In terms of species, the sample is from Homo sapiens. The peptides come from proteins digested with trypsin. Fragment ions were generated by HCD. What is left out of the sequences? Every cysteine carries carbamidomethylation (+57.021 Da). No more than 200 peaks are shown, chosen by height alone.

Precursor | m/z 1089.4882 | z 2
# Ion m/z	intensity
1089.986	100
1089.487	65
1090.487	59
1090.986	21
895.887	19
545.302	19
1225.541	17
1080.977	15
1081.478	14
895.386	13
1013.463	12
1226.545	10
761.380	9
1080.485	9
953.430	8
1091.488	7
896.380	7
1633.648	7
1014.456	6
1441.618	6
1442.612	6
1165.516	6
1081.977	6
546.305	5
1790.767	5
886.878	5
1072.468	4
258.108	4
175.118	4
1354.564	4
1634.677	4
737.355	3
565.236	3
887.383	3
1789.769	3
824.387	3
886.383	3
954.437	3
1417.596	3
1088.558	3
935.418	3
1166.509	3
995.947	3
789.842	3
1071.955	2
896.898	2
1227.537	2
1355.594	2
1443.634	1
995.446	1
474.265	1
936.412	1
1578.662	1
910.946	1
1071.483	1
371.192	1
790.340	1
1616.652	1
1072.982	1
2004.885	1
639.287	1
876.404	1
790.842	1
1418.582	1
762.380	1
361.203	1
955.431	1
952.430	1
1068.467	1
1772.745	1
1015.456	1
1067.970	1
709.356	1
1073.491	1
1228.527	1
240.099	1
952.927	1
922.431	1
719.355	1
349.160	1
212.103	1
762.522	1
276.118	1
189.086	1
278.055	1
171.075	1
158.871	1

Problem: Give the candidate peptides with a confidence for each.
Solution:
* TSSLPNHSEPDHDTDAGLER 0.99

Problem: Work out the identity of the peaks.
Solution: 175.118 (y1), 474.265 (y4), 545.302 (y5), 761.380 (y7), 876.404 (y8), 1013.463 (y9), 1225.541 (y11), 1441.618 (y13), 1578.662 (y14), 789.842 (y14(2+)), 1789.769 (y16), 895.386 (y16(2+)), 995.446 (y18(2+)), 189.086 (b2), 276.118 (b3), 737.355 (b7), 824.387 (b8), 953.430 (b9), 1165.516 (b11), 1417.596 (b13), 1772.745 (y16-NH3), 886.383 (y16-H2O(2+)), 886.878 (y16-NH3(2+)), 171.075 (b2-H2O), 258.108 (b3-H2O), 371.192 (b4-H2O), 935.418 (b9-H2O), 1616.652 (b15-NH3), 709.356 (a7), 1080.485 (p-H2O(2+)), 1080.977 (p-NH3(2+)), 1089.487 (p(2+)), 212.103 (int(PN)), 349.160 (int(PNH)), 565.236 (int(PNHSE)), 546.305 (y5 13C), 762.380 (y7 13C), 790.340 (y14(2+) 13C), 790.842 (y14(2+) 13C2), 887.383 (y16-NH3(2+) 13C), 895.887 (y16(2+) 13C), 954.437 (b9 13C), 995.947 (y18(2+) 13C), 1081.478 (p-NH3(2+) 13C), 1081.977 (p-NH3(2+) 13C2), 1089.986 (p(2+) 13C), 1090.487 (p(2+) 13C2), 1090.986 (p(2+) 13C3), 1166.509 (b11 13C), 1226.545 (y11 13C), 1442.612 (y13 13C), 1790.767 (y16 13C)

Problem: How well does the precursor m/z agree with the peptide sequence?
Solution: Calc. m/z 1089.4883, error -0.1 ppm.

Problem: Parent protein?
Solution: Protein virilizer homolog (VIRMA, Q69YN4), residues 577 to 596.

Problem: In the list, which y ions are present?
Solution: y1, y4, y5, y7, y8, y9, y11, y13, y14, y16 and y18.